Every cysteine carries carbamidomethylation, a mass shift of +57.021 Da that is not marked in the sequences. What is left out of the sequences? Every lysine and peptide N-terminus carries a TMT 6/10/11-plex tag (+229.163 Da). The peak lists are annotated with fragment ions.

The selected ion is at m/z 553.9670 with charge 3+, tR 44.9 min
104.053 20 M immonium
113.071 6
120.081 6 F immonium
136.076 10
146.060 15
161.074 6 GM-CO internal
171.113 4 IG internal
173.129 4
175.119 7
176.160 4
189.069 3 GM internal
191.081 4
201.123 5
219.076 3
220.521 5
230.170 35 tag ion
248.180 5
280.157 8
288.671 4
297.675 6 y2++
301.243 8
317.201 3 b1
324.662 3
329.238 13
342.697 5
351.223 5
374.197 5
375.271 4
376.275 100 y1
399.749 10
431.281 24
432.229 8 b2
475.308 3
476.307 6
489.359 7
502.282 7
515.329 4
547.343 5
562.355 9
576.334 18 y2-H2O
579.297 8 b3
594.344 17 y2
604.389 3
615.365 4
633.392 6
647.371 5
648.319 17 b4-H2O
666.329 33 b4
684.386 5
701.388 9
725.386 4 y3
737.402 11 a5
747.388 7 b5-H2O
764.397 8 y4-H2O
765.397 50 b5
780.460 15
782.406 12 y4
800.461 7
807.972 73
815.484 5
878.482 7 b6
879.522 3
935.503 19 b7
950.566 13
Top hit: SDFSVIGMW[Dioxidation]K (fairly confident)
Explained intensity: 54% | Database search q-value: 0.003 | From protein: Dissimilatory-type sulfite reductase subunit alpha (dsrA, A0A6P1ZMT0) | Organism: Oceanidesulfovibrio marinus | Measured neutral mass: 1658.879 Da | Residues the ladder does not order: none

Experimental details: The sample is from Oceanidesulfovibrio marinus. Digestion: trypsin. Mass spectrometer: Q Exactive Plus. Fragmentation method: HCD.